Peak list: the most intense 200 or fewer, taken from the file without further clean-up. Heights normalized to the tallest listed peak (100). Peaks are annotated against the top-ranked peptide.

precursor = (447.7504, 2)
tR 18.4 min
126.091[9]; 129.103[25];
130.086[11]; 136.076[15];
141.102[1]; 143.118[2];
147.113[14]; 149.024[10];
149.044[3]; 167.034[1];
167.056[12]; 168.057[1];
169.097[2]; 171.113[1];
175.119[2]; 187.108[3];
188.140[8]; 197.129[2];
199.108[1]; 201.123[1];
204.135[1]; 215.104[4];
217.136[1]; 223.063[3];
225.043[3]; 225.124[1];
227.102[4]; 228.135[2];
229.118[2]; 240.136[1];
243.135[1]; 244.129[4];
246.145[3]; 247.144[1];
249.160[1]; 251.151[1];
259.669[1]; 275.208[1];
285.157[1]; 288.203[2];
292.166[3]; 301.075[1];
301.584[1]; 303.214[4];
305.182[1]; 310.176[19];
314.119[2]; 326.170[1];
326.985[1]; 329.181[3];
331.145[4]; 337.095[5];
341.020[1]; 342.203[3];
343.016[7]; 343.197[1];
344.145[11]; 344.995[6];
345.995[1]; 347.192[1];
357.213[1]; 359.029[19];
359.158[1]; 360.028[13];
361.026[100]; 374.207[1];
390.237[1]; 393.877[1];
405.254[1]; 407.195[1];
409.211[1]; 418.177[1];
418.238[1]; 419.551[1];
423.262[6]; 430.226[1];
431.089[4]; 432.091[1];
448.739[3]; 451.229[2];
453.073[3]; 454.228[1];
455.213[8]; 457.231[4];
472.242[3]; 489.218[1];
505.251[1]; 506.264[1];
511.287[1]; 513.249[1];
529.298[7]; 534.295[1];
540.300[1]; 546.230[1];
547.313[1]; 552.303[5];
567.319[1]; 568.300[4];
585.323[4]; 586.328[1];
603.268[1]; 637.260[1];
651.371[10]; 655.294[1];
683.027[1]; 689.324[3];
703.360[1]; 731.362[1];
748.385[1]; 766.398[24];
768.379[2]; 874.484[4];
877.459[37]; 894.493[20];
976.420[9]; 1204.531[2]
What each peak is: 147.113 -> y1 +K, 310.176 -> y2 +Y, 423.262 -> y3 +I, 552.303 -> y4 +E, 651.371 -> y5 +V, 766.398 -> y6 +D, 244.129 -> b2 +KD, 343.197 -> b3 +V, 472.242 -> b4 +E, 585.323 -> b5 +I, 748.385 -> b6 +Y, 129.103 -> y1-18, 130.086 -> y1-17, 292.166 -> y2-18, 534.295 -> y4-18, 227.102 -> b2-17, 326.170 -> b3-17, 454.228 -> b4-18, 455.213 -> b4-17, 567.319 -> b5-18, 568.300 -> b5-17, 731.362 -> b6-17, 894.493 -> p, 342.203 -> VEI internal, 344.145 -> DVE internal, 457.231 -> DVEI internal, 136.076 -> imm. Y, 586.328 -> b5+i
Proposed sequence: KDVEIYK (confidence 0.99)
Molecular formula: C41H67N9O13 | Theoretical neutral mass: 893.4858 Da | Precursor error: +0.5 ppm | Cleavages seen: 6 of 6 | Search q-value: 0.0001

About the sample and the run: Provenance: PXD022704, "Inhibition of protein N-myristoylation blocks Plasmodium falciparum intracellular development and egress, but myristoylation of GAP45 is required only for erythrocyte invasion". Sampled organism(s): Plasmodium falciparum 3D7. The study tests how inhibiting N-myristoyltransferase with IMP-1002 during schizogony affects protein myristoylation in synchronized blood-stage Plasmodium falciparum. Parasites were metabolically labelled with the myristic acid analogue YnMyr for 11 hours (34 to 45 hours post-invasion) in the presence of IMP-1002 or DMSO. Labelled proteins were click-tagged, enriched on neutravidin and quantified label-free, with 3 biological replicates each injected 3 times. Saponin-lysed parasites; YnMyr-labelled proteins clicked to AzTB biotin, neutravidin-enriched, reduced, alkylated, on-bead trypsin digested, StageTip desalted; nanoLC C18 50 cm, Q Exactive DDA HCD, label-free quantification. The sample: strain: 3D7; material: schizont-stage parasites (saponin-lysed infected erythrocytes); treatment: vehicle (DMSO); time: 11 hours labelling, 34 to 45 hours post-invasion; medium: RPMI 1640 with Albumax II; extract: YnMyr-labelled proteins, neutravidin enriched. Digestion enzyme: trypsin. Note that the instrument was Q Exactive.